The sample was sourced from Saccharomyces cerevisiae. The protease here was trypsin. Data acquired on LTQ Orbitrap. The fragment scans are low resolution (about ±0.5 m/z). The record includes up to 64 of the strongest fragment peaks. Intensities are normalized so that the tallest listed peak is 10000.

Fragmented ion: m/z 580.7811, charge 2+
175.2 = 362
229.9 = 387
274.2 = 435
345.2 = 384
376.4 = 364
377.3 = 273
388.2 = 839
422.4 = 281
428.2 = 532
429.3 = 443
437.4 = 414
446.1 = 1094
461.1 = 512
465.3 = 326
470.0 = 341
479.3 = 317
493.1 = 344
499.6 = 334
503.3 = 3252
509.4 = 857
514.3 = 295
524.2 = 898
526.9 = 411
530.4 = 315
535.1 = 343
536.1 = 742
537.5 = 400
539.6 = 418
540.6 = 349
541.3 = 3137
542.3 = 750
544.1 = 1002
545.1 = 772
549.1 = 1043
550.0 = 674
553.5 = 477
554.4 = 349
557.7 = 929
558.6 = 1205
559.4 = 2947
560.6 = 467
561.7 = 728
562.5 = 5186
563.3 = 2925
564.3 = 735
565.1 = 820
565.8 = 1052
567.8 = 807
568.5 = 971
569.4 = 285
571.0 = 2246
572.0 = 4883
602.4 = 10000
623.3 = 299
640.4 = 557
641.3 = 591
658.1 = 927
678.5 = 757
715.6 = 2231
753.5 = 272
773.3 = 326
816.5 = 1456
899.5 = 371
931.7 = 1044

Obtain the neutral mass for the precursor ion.
(m/z − 1.00728) × 2 = 1159.548 Da.

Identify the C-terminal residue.
Arginine (R).

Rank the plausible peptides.
DNDTIVDNVR
Estimated confidence: 99%

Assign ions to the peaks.
602.4 [y5]; 572.0 [precursor-H2O^2]; 503.3 [y4]; 541.3 [b5-H2O]; 559.4 [b5]; 715.6 [y6]; 816.5 [y7]; 446.1 [b4]; 931.7 [y8]; 388.2 [y3]; 641.3 [b6-NH3]; 640.4 [b6-H2O]; 428.2 [b4-H2O]; 560.6 [b5 13C]; 274.2 [y2]; 345.2 [b3]; 175.2 [y1]; 773.3 [b7]

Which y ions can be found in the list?
y1, y2, y3, y4, y5, y6, y7 and y8.

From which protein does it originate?
Ribosomal lysine N-methyltransferase 1 (RKM1, Q08961), residues 89 to 98.

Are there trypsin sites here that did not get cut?
No site was missed.

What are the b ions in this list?
b3, b4, b5 and b7.